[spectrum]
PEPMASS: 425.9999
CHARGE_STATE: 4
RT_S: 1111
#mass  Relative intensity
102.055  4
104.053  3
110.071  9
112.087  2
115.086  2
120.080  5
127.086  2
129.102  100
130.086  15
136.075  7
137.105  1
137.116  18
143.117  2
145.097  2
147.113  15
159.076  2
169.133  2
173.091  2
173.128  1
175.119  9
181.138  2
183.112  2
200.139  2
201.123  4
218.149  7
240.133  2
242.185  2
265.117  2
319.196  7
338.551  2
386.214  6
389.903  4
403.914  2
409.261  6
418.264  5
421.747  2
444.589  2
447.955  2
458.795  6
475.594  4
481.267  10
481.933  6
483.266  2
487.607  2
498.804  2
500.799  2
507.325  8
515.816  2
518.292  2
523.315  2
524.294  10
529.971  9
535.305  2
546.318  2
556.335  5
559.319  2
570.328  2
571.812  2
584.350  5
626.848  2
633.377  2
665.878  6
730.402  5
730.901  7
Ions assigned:
y1 +K 147.11
y2 +A 218.15
y3 +T 319.20
y4 +V 418.26
y9++ 515.82
y10++ +H 584.35
y10+++ 389.90
y11++ +Y 665.88
y12++ +E 730.40
y13+++ +K 529.97
b2 +LK 242.19
y1-H2O 129.10
y1-NH3 130.09
y2-H2O 200.14
y2-NH3 201.12
prec-NH3++++ 421.75
int(HRLQ) 535.31
Imm-E 102.06
Imm-H 110.07
Imm-R-NH3 112.09
Imm-Y 136.08
y12++ M+1 730.90
Interpretation: LKEYHRLQSKVTAK
Probability correct: 99%
PTMs: none; Formula: C76H129N23O21; Monoisotopic mass: 1699.9733 Da; Matched intensity: 60%; Protein: Argininosuccinate synthase (ASS1, P00966); Precursor neutral mass: 1699.970 Da

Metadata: The sample was prepared from Homo sapiens. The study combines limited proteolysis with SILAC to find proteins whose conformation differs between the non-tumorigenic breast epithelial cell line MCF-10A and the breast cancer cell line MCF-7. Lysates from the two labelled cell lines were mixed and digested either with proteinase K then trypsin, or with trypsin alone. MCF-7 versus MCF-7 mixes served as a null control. The sample: material: cell lysate; method: SILAC, Q Exactive; silac pair: MCF-10A vs MCF-7. The enzyme used for digestion was trypsin. Acquired with HCD fragmentation.